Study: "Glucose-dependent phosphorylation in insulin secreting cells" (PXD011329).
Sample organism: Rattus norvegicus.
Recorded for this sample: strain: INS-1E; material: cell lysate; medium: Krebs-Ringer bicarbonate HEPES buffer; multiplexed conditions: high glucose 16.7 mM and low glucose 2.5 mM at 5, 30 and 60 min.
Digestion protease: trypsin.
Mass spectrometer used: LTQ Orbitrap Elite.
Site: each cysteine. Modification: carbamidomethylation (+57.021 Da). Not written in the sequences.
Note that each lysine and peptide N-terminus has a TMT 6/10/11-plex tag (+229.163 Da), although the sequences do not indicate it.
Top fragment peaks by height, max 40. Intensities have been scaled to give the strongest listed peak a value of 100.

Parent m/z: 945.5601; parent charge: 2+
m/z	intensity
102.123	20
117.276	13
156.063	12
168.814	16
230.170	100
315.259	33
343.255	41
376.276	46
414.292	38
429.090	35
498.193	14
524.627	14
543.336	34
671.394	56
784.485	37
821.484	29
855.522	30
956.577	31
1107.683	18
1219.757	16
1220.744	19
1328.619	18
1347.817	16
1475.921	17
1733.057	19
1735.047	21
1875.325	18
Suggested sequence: LAEQIATLCATLK 0.99
Mods: only the fixed ones
Formula: C78[13C]8H150N18[15N]2O24S
Calculated mass: 1889.1062 Da
Error: -0.3 ppm
Matched intensity: 62%
Bond coverage: 9 of 12
Protein: Syntaxin-binding protein 1 (Stxbp1, P61765)
Protein positions: 172-184
Residues the ladder does not order: C9-L12
Marked peaks: cleaved tag (230.170) | b4 (671.394) | y1 (376.276) | b1 (343.255) | b2 (414.292) | b5 (784.485) | b3 (543.336) | a1 (315.259) | b7 (956.577) | b6 (855.522) | y5 (821.484)